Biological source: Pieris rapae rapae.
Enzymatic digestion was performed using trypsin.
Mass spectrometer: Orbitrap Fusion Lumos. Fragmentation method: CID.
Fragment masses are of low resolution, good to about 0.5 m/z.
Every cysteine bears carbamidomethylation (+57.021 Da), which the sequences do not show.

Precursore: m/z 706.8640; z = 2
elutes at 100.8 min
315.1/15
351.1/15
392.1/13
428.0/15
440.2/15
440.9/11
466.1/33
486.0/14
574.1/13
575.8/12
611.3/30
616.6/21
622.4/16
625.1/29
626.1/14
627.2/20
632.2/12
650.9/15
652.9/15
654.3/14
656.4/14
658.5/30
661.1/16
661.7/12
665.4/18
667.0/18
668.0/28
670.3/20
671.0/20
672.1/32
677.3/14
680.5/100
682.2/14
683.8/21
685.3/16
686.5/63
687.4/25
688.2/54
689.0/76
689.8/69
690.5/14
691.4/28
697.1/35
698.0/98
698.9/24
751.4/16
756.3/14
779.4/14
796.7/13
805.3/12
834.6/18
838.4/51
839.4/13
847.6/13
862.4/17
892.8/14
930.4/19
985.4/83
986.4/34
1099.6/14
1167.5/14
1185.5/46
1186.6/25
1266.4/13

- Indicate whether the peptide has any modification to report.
  No reportable modification.

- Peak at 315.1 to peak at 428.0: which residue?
  The gap comes to 112.9. The residue that fits is leucine or isoleucine (L/I), residue mass 113.1.

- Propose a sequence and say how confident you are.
  LNSLFQMLDGFK - 99%

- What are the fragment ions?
  315.1 is b_3, 351.1 is y_3, 428.0 is b_4, 466.1 is y_4, 685.3 is b_6-H2O, 698.0 is precursor-H2O^2, 838.4 is y_7, 839.4 is y_7 isotope, 930.4 is b_8-NH3, 985.4 is y_8, 986.4 is y_8 isotope, 1167.5 is y_10-H2O, 1185.5 is y_10, 1186.6 is y_10 isotope, 1266.4 is b_11

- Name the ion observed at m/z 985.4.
  Peak m/z 985.4 -> y_8: the last 8 residues (FQMLDGFK), charge 1+.

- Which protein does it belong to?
  Uncharacterized protein (PMACD_LOCUS11214, A0A821V3V9, Pieris macdunnoughi), residues 20 to 31.

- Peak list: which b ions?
  b3, b4 and b11.